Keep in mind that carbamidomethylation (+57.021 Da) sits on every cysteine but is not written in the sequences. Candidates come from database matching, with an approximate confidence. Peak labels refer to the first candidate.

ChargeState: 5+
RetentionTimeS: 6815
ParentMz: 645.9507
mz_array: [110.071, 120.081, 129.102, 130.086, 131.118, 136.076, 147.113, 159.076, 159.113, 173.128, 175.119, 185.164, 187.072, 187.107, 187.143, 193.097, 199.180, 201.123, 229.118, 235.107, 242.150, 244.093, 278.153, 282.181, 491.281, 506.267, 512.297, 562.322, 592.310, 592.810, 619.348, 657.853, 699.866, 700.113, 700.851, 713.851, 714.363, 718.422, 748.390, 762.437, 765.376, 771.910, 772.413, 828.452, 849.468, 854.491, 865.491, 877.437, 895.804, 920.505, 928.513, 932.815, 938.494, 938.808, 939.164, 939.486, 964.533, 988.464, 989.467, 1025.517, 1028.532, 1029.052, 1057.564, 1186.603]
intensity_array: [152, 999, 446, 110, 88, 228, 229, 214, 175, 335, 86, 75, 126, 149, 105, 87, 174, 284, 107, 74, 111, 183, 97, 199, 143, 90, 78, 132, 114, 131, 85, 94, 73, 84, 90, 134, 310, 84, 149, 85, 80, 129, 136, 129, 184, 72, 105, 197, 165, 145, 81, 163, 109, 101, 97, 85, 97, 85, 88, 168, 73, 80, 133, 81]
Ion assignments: 147.11 = y1 +K, 159.11 = y3++ +GL, 491.28 = y5 +SS, 562.32 = y6 +A, 762.44 = y8 +SL, 849.47 = y9 +S, 920.51 = y10 +A, 1057.56 = y11 +H, 1186.60 = y12 +E, 657.85 = y13++ +K, 771.91 = y15++ +DI, 828.45 = y16++ +L, 928.51 = y18++ +SL, 619.35 = y18+++, 895.80 = y26+++, 938.49 = y27+++ +Q, 187.11 = b2 +VS, 129.10 = y1-H2O, 130.09 = y1-NH3, 282.18 = b3-H2O, 1025.52 = b10-NH3, 110.07 = immonium H, 772.41 = y15++ iso1
Best match: VSLLQGDLSEKEASLLDIKEHASSLASSGLK
Confidence: 99%
PTMs: none
Calculated monoisotopic mass: 3224.7140 Da
Precursor mass error: +1.0 ppm
Matched intensity: 36%
Bonds covered: 16 of 30
Protein match: ELKS/Rab6-interacting/CAST family member 1 (Erc1, Q99MI1)
Location: 661-691
Residues the ladder does not order: V1-S2, G6-A13, S14-L15, D17-I18, S24-L25, G29-L30
Another precursor seems to contribute: KFVHLLDQSDQDFQEELDLMK (4+), giving 278.15 = y2, 506.27 = y4, 512.30 = b4, 748.39 = y6, 877.44 = y7

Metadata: Biological source: Mus musculus. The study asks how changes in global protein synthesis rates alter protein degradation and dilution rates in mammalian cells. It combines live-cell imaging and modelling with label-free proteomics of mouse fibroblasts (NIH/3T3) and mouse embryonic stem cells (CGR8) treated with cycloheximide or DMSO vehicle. Protein cleavage by trypsin. Measured on Orbitrap Exploris 480 (HCD).